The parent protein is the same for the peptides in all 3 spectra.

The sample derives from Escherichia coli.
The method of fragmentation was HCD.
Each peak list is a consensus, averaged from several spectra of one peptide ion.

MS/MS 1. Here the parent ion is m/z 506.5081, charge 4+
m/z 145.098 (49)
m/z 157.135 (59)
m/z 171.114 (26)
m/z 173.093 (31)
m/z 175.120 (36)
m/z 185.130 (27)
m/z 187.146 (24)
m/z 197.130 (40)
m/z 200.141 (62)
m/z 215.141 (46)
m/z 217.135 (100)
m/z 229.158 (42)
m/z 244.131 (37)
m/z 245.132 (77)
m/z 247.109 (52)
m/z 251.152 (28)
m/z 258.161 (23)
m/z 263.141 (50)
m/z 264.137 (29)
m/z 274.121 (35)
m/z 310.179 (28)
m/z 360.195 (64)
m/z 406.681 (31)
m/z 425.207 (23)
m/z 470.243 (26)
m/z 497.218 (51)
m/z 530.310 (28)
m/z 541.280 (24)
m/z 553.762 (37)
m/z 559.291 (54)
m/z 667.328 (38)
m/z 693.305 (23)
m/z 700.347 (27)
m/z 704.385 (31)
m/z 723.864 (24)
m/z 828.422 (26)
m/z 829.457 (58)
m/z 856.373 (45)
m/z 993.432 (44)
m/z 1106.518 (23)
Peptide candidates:
  QYITALNIIHYMHDKY, 99%
Fragment ions:
264.14	a2
274.12	b2-18
310.18	y2
425.21	y3
497.22	y7^2+
553.76	y8^2+
559.29	b5-18
667.33	y10^2+
693.31	y5
723.86	y11^2+
856.37	y6
993.43	y7
1106.52	y8

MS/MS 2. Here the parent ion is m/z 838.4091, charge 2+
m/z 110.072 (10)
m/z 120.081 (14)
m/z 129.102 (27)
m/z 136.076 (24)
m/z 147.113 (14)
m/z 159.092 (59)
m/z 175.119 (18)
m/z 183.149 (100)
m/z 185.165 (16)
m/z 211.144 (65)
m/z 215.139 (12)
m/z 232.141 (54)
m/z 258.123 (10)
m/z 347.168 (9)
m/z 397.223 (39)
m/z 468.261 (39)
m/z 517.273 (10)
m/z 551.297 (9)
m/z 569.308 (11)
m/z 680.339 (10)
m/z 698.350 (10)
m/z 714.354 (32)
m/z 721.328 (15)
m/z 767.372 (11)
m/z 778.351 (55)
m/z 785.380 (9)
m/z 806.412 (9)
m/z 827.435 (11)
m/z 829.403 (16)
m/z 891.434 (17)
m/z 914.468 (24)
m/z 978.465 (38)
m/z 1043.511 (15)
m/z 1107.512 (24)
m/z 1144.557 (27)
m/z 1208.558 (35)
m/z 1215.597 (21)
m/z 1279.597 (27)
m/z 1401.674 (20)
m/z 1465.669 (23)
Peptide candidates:
  PIWATESIGGM[+15.9949]GLDGR, 99%
Fragment ions:
159.09	W immonium
175.12	y1
183.15	a2
211.14	b2
232.14	y2
258.12	int(WA)
347.17	y3
397.22	b3
468.26	b4
517.27	y5
551.30	b5-18
569.31	b5
680.34	b6-18
698.35	b6
714.35	y8-64
721.33	y7
767.37	b7-18
778.35	y8
785.38	b7
806.41	prec-64^2+
827.44	y9-64
829.40	prec-18^2+
891.43	y9
914.47	y10-64
978.47	y10
1043.51	y11-64
1107.51	y11
1144.56	y12-64
1208.56	y12
1215.60	y13-64
1279.60	y13
1401.67	y14-64
1465.67	y14

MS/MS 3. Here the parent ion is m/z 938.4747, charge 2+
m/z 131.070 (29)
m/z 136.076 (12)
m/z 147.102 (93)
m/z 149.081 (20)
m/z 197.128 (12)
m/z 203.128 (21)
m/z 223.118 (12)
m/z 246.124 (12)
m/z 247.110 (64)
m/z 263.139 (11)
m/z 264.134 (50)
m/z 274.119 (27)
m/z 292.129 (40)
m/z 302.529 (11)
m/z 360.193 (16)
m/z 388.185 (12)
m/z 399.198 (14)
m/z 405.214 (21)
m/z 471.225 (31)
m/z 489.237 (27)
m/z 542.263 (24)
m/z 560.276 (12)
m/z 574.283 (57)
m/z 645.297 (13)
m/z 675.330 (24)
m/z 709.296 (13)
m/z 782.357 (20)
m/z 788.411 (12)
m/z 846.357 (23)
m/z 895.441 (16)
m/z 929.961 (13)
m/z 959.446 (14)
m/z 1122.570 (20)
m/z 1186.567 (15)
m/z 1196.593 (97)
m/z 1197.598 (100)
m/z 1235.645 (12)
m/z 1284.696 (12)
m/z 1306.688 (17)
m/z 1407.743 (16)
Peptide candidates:
  QYITALNIIHYM[+15.9949]HDK, 99%
Fragment ions:
136.08	Y immonium
264.13	a2
274.12	b2-18
292.13	b2
388.19	b3-17
399.20	y3
405.21	b3
489.24	b4-17
560.28	b5-17
645.30	y5-64
709.30	y5
782.36	y6-64
846.36	y6
895.44	y7-64
929.96	prec-17^2+
959.45	y7
1122.57	y9-64
1186.57	y9
1235.65	y10-64
1306.69	y11-64
1407.74	y12-64

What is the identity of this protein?
Formate acetyltransferase 1 (pflB, P09373).

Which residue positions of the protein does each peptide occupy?
PIWATESIGGMGLDGR (332-347), QYITALNIIHYMHDK (490-504), QYITALNIIHYMHDKY (490-505).

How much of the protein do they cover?
Out of 760 residues, 32; that is 4%.